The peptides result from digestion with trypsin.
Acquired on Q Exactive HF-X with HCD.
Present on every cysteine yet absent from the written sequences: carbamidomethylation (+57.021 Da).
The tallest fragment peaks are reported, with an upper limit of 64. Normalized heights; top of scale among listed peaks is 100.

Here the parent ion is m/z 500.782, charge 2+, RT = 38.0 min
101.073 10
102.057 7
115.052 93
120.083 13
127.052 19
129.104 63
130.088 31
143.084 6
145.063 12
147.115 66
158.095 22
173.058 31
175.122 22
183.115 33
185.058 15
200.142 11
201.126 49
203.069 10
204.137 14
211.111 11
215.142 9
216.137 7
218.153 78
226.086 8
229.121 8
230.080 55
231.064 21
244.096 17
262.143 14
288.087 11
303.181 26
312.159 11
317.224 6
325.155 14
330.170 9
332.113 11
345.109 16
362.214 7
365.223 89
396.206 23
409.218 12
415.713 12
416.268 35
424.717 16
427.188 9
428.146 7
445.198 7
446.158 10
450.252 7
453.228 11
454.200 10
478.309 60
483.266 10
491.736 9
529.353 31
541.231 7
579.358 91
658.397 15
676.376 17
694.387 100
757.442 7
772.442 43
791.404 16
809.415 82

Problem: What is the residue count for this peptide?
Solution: It has 8 residues.

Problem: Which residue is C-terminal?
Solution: R = arginine.

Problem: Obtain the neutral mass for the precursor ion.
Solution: 999.549 Da, from (m/z − 1.00728) × 2.

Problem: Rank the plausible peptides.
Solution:
* EVNELLQR, probability 0.99

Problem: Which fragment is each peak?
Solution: 101.07 [immonium Q] | 102.06 [a1] | 158.10 [y1-NH3] | 175.12 [y1] | 201.13 [a2] | 211.11 [b2-H2O] | 229.12 [b2] | 303.18 [y2] | 325.16 [b3-H2O] | 416.27 [y3] | 454.20 [b4-H2O] | 529.35 [y4] | 658.40 [y5] | 772.44 [y6] | 809.42 [b7-NH3]

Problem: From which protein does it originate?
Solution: Heat-inducible transcription repressor HrcA (hrcA, A0A1D2JWR9, Brochothrix thermosphacta), residues 200 to 207.

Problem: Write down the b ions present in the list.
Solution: b2.

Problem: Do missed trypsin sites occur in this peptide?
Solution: No missed sites.